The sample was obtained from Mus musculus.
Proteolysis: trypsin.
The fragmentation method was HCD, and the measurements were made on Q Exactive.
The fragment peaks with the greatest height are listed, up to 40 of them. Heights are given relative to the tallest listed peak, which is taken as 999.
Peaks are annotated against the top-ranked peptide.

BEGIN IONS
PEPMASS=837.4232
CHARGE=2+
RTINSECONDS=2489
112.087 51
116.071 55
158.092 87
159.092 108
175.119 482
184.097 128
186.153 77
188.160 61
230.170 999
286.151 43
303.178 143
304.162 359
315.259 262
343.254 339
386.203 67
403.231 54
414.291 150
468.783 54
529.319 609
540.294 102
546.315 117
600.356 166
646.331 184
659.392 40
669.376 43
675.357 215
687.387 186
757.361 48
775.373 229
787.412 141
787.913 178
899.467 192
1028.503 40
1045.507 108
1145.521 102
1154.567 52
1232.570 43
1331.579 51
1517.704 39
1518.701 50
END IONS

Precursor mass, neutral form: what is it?
The neutral mass is 1672.832 Da, from (m/z − 1.00728) × 2.

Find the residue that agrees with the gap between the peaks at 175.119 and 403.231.
Gap 228.112: lysine (K) with succinylation, residue mass 228.111.

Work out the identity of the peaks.
230.170 [cleaved tag], 529.319 [b3], 175.119 [y1], 343.254 [b1], 315.259 [a1], 775.373 [y5], 899.467 [b7], 687.387 [b5], 646.331 [y4], 600.356 [b4], 414.291 [b2], 159.092 [immonium W], 1145.521 [y9], 158.092 [y1-NH3], 386.203 [y2-NH3], 403.231 [y2], 1331.579 [y11], 112.087 [immonium R-NH3], 757.361 [y5-H2O], 669.376 [b5-H2O], 1028.503 [b8], 659.392 [a5]

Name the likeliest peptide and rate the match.
(+229.16)-IADASPDEGWK(+100.02)R
How sure: 90%
Next best: none in contention

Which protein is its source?
Titin (Ttn, A2ASS6), residues 20328 to 20339.

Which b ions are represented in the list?
b1, b2, b3, b4, b5, b7 and b8.